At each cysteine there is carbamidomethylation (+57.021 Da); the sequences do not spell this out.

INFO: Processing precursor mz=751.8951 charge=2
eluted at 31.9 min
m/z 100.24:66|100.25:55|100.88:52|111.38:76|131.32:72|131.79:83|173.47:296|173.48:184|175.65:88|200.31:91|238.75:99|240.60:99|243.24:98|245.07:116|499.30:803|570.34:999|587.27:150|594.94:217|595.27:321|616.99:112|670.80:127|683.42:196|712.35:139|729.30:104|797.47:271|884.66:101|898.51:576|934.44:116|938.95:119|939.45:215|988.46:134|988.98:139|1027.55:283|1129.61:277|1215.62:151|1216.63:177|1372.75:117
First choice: SSLSTETNIAPINR (confidence 99%)
Mods: none; Molecular formula: C62H107N19O24; Error: +1.3 ppm; Intensity explained: 49%; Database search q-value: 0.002; From protein: Pyruvate kinase (pyk1, B6K173); Species: Schizosaccharomyces japonicus; Termini: one end was not made by the enzyme; Residues whose order the peaks leave open: S1-L3, S4-T5, P11-R14
Matched peaks: 499.30 y4, 570.34 y5, 587.27 b6-H2O, 683.42 y6, 797.47 y7, 898.51 y8, 1027.55 y9, 1215.62 y11, 1216.63 y11 M+1

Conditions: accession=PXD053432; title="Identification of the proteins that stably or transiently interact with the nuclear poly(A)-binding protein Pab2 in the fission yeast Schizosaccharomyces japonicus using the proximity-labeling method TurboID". This sample is of Schizosaccharomyces japonicus origin. Recorded for this sample: material: vegetative cells; genotype: Pab2-TurboID fusion; treatment: bait: Pab2-TurboID proximity labeling; extract: streptavidin enrichment of biotinylated proteins. The proteins were cleaved with trypsin. Instrument used: Orbitrap Fusion. Fragmentation used: HCD.